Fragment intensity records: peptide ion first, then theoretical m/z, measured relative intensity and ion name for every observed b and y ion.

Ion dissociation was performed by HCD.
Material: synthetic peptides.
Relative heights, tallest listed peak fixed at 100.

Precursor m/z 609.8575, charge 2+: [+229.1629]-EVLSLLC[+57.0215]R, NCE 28
175.119 100 y1
335.150 11 y2
359.213 94 b1
448.234 4 y3
458.281 27 b2
561.318 7 y4
571.365 33 b3
648.350 21 y5
658.397 28 b4
761.434 20 y6
771.481 39 b5
860.502 26 y7
884.565 41 b6
1044.596 17 b7

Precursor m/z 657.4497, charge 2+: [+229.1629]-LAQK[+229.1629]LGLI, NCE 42
132.102 3 y1
245.186 2 y2
343.254 100 b1
414.291 68 b2
415.292 7 y4
450.308 79 b4(2+)
450.808 27 y6(2+)
486.326 8 y7(2+)
506.850 42 b5(2+)
535.360 94 b6(2+)
542.350 55 b3
591.902 20 b7(2+)
772.549 18 y5
899.608 3 b4
900.608 10 y6
971.645 30 y7
1069.713 1 b6

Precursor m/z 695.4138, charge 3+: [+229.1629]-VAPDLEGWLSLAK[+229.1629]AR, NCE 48
175.119 30 y1
246.156 7 y2
329.239 84 b1
337.729 1 y4(2+)
400.276 73 b2
437.787 1 y6(2+)
494.329 2 y7(2+)
497.328 2 b3
603.414 4 y3
612.355 100 b4
615.880 2 y9(2+)
674.451 8 y4
725.440 20 b5
787.535 6 y5
854.482 16 b6
874.567 20 y6
911.504 21 b7
987.651 13 y7
1097.583 2 b8
1173.731 3 y8
1230.752 10 y9
1359.795 4 y10
1472.879 2 y11
1587.906 2 y12

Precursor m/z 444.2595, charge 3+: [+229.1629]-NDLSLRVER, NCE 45
175.119 57 y1
280.169 2 y4(2+)
304.162 8 y2
336.711 3 y5(2+)
344.213 28 b1
380.227 4 y6(2+)
403.230 18 y3
436.769 12 y7(2+)
459.240 100 b2
464.774 2 b6(2+)
494.283 1 y8(2+)
514.309 2 b7(2+)
572.324 14 b3
659.356 10 b4
772.440 3 b5

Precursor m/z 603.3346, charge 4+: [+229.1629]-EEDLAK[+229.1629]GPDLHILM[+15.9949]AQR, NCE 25
442.742 1 y7(2+)
499.284 10 y8(2+)
555.307 6 b11(3+)
593.001 3 b12(3+)
603.352 100 y14(3+)
634.334 3 y5
707.385 13 b9(2+)
747.418 2 y6
763.927 3 b10(2+)

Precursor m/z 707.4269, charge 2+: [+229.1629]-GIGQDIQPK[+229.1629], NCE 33
287.192 11 b1
376.276 7 y1
400.276 18 b2
457.297 5 b3
473.328 100 y2
585.356 10 b4
601.387 12 y3
700.383 69 b5
714.471 40 y4
813.467 20 b6
829.498 7 y5
941.525 48 b7
957.557 2 y6
1014.578 14 y7
1127.662 2 y8